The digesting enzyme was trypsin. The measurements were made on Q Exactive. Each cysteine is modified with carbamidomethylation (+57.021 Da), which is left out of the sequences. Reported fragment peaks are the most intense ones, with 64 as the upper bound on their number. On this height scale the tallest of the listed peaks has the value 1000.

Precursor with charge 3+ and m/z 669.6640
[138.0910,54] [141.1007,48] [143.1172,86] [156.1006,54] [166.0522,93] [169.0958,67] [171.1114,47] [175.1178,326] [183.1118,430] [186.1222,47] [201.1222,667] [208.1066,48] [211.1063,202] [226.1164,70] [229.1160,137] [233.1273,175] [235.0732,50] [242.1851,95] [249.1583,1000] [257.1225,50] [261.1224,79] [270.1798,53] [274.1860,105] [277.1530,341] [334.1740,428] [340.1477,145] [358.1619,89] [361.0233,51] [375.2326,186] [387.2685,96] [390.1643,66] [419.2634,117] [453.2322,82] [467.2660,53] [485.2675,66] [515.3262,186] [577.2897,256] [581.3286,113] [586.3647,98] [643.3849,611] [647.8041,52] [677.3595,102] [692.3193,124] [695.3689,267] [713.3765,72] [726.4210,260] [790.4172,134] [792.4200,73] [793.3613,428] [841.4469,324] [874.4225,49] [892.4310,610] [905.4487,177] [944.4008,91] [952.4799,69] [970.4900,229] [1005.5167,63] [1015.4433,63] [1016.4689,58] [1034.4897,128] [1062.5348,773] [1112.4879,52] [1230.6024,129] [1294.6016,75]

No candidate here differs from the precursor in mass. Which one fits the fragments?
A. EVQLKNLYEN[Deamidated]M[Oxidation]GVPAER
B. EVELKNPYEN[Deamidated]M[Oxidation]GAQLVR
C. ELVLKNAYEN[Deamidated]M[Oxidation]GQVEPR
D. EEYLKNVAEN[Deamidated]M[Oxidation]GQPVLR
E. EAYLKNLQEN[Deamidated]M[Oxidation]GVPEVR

B
The counts of b and y ions that match are 2 for A, 15 for B, 1 for C, 3 for D and 2 for E.

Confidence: high
Matched peaks: y1 at 175.1178, a2 at 201.1222, b2-18 at 211.1063, b2 at 229.1160, int(GAQ) at 257.1225, y2 at 274.1860, b3-18 at 340.1477, b3 at 358.1619, y3 at 387.2685, int(PYE) at 390.1643, y8(2+) at 453.2322, int(ELKN) at 485.2675, y4 at 515.3262, b5-18 at 581.3286, y5 at 586.3647, y6 at 643.3849, y11(2+) at 647.8041, b6-18 at 695.3689, b6 at 713.3765, y7-64 at 726.4210, y7 at 790.4172, b7-18 at 792.4200, y8-64 at 841.4469, y8 at 905.4487, y9-64 at 970.4900, y9-18 at 1016.4689, y9 at 1034.4897, y11-64 at 1230.6024, y11 at 1294.6016